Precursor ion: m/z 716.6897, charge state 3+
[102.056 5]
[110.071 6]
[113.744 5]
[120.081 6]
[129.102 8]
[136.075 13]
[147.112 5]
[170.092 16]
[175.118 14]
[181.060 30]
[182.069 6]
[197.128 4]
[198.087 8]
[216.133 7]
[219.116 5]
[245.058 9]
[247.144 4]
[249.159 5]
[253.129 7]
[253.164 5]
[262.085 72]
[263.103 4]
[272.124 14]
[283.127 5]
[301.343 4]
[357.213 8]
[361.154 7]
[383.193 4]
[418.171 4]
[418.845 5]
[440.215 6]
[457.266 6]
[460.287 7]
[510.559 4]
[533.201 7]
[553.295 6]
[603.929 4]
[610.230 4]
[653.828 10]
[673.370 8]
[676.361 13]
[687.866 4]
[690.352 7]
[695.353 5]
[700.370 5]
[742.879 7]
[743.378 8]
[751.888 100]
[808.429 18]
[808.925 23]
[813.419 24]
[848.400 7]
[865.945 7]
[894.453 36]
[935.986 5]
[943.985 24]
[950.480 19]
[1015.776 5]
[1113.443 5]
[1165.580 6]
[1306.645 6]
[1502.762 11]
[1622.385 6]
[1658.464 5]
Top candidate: NM(ox)VGDIPVDQIHHSETLAR
Conf.: 99%
PTMs: oxidation on M2; Formula: C90H146N28O31S; Monoisotopic mass: 2147.0430 Da; Precursor error: +2.0 ppm; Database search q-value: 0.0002; Protein: Probable oxidoreductase EphD (ephD, P9WGS3); Location: 194-212; Neutral mass: 2147.047 Da; Residues the ladder does not order: N1-M2, P7-V8, D9-I11, S14-E15, T16-A18
Annotation:
* 751.888 = y(13)++
* 262.085 = b(2)
* 894.453 = y(16)++
* 813.419 = y(7)
* 943.985 = y(17)++
* 808.925 = y(14)++ M+1
* 950.480 = y(8)
* 808.429 = y(14)++
* 175.118 = y(1)
* 272.124 = VGD internal
* 676.361 = y(6)
* 1502.762 = y(13)
* 653.828 = y(11)++
* 245.058 = b(2)-NH3
* 743.378 = y(13)-NH3++
* 198.087 = b(2)-CH4SO
* 690.352 = PVDQIH internal
* 460.287 = y(4)
* 742.879 = y(13)-H2O++
* 865.945 = y(15)++
* 533.201 = b(5)
* 361.154 = b(3)
* 110.071 = imm(H)
* 440.215 = PVDQ internal
* 1306.645 = y(11)
* 553.295 = PVDQI internal
* 695.353 = prec-CH4SO+++
* 102.056 = imm(E)
* 383.193 = GDIP internal
* 418.171 = b(4)
* 197.128 = PV internal

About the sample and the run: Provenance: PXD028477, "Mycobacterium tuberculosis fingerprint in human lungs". The study's record names Homo sapiens and Mycobacterium tuberculosis H37Rv. Sample conditions: material: exhaled breath condensate; extract: total protein, trypsin digest. The peptides result from digestion with trypsin. Acquisition was done on Q Exactive HF-X.